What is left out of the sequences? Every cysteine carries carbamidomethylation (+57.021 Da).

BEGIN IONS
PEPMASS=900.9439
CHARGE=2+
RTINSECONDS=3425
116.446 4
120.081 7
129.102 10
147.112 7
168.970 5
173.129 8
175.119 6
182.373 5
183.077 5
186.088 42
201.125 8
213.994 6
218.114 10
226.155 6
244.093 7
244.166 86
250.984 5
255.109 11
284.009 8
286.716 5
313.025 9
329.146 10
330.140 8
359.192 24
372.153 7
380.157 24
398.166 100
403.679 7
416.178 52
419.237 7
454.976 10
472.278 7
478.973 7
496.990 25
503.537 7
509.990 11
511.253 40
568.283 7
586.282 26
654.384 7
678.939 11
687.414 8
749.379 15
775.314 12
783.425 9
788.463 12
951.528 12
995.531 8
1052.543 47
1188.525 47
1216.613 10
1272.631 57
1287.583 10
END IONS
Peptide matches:
#1 [Acetyl]-TGQSLGYGFVNYIDPK 99%
Theoretical neutral mass: 1799.8730 Da
Precursor error: +0.1 ppm
Residues whose order the peaks leave open: T1-Q3, G8-V10, N11-Y12
Fragment matches:
- F immonium, 120.08
- y1-H2O, 129.10
- y1, 147.11
- SL-CO internal, 173.13
- b2-H2O, 183.08
- GQ internal, 186.09
- SL internal, 201.13
- y2-H2O, 226.16
- y2, 244.17
- b3, 329.15
- y3, 359.19
- b4-H2O, 398.17
- b4, 416.18
- y4, 472.28
- b5-H2O, 511.25
- b6, 586.28
- y6, 749.38
- y9, 1052.54
- y11, 1272.63

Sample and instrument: Biological source: Homo sapiens. Note that fragmentation was by HCD.